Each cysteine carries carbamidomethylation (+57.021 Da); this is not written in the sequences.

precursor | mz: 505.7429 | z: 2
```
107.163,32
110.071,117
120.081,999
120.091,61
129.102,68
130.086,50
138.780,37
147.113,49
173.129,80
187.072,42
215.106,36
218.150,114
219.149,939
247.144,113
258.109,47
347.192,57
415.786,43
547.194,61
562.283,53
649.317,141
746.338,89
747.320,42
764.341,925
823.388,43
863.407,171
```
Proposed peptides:
#1 FVDSSQEAK - 99%
Monoisotopic mass: 1009.4716 Da | Matched intensity: 87% | Bonds covered: 7 of 8 | Source protein: Dihydrolipoamide acetyltransferase component of pyruvate dehydrogenase complex (RvY_02197-1, A0A1D1UQW7) | Residues: 238-246 | Protein's organism: Ramazzottius varieornatus | Observed mass: 1009.471 Da
Matched peaks:
mz,ion
147.11,y1
218.15,y2
347.19,y3
562.28,y5
649.32,y6
764.34,y7
863.41,y8
247.14,b2
129.10,y1-H2O
130.09,y1-NH3
746.34,y7-H2O
747.32,y7-NH3
219.15,a2
258.11,int QE
120.08,imm(F)

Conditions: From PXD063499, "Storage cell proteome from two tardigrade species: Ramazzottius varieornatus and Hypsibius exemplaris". Species listed for the study: Ramazzottius varieornatus and Hypsibius exemplaris. Sample conditions: material: storage cells; treatment: starved 48 h. The protease used was trypsin. MS/MS on Orbitrap Exploris 480, fragmentation by HCD.